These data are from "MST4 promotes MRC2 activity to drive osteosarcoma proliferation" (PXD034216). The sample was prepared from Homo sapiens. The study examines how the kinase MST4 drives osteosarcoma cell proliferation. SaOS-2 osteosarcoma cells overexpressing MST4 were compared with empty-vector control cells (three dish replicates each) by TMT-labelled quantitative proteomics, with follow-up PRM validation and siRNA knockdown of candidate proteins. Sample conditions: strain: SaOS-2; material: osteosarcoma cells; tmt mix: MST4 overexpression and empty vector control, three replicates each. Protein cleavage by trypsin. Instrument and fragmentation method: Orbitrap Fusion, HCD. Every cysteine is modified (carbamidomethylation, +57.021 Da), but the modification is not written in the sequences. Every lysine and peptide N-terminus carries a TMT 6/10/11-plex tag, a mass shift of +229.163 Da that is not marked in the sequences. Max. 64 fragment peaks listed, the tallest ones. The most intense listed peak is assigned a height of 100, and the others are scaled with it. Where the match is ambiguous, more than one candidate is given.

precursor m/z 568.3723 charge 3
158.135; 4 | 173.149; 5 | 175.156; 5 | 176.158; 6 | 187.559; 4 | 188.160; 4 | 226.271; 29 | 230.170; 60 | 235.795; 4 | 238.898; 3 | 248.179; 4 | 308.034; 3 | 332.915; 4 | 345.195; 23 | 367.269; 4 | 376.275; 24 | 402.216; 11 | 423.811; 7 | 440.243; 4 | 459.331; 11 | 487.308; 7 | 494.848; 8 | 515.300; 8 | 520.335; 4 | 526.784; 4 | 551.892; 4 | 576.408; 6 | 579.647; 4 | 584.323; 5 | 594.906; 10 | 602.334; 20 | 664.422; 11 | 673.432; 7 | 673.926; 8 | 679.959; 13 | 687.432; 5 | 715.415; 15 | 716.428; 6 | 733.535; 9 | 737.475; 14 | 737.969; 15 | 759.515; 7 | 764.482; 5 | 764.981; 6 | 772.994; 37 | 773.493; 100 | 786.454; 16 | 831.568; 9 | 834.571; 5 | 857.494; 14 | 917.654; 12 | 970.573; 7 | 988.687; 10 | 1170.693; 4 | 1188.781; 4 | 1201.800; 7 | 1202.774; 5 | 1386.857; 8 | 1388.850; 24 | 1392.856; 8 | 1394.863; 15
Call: N(deam)GLSLAALKK, secure, 99%
Formula: C69[13C]12H142N15[15N]3O20 | Precursor mass error: -0.6 ppm | Matched intensity: 43% | Source protein: Histone H1.5 (H1-5, P16401) | Position in protein: 58-67 | Neutral mass: 1702.095 Da | Stretches of unproven order: none
Fragment matches:
tag ion 230.170
b1+ 345.195
y2++ 367.269
y1+ 376.275
b2+ 402.216
y3++ 423.811
y4++ 459.331
a3+ 487.308
y5++ 494.848
b3+ 515.300
b4-H2O+ 584.323
y7++ 594.906
b4+ 602.334
b9++ 664.422
y9++ 679.959
b5+ 715.415
y2+ 733.535
b6+ 786.454
b7+ 857.494
y4+ 917.654
b8+ 970.573
y5+ 988.687